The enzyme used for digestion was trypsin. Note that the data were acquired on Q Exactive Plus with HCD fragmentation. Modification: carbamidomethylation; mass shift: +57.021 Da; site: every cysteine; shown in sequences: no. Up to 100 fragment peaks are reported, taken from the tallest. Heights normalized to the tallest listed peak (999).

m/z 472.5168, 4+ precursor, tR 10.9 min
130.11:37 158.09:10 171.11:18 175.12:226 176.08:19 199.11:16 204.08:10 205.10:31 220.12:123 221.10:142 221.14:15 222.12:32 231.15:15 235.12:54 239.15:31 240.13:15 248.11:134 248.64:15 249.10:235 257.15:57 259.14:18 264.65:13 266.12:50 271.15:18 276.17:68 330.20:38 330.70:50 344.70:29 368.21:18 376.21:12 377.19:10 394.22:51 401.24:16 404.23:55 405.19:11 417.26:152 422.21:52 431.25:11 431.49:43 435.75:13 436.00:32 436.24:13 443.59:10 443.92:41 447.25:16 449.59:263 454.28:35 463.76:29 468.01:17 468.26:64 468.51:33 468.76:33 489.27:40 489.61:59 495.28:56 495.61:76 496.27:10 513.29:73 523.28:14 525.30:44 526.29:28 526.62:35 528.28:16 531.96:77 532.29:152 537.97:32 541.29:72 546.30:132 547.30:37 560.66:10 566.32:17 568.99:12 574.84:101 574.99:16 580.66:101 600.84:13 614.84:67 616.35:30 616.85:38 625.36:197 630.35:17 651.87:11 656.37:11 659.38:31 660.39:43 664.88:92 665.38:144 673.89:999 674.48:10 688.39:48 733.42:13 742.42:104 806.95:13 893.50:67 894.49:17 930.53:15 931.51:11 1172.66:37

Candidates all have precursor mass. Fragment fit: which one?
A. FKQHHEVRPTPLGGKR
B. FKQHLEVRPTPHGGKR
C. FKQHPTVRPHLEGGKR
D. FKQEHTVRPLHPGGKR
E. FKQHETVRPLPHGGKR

C. Matched b and y ions stand at 12 for A, 12 for B, 21 for C, 8 for D and 12 for E.

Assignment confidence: 0.99
Labelled peaks: y1 at 175.12, y4 at 417.26, y5 at 546.30, y6 at 659.38, y6++ at 330.20, y8 at 893.50, y8++ at 447.25, y9++ at 525.30, y10++ at 574.84, y11++ at 625.36, y12++ at 673.89, y12+++ at 449.59, y13++ at 742.42, y13+++ at 495.28, y14+++ at 537.97, y15+++ at 580.66, y15++++ at 435.75, b2 at 276.17, b3 at 404.23, b4 at 541.29, b4++ at 271.15, b10++ at 614.84, y1-NH3 at 158.09, y5-H2O at 528.28, y5-H2O++ at 264.65, y10-NH3++ at 566.32, y11-H2O++ at 616.35, y11-NH3++ at 616.85, y12-H2O++ at 664.88, y12-NH3++ at 665.38, b2-NH3 at 259.14, b4-H2O at 523.28, b8-NH3++ at 489.27, a4 at 513.29, parent-H2O++++ at 468.01, parent-NH3++++ at 468.26, int. PT-CO at 171.11, int. PT at 199.11, int. HP at 235.12, int. QH at 266.12, int. KQH at 394.22, int. PTVR at 454.28, int. PTVRPH at 688.39, y13+++ isotope at 495.61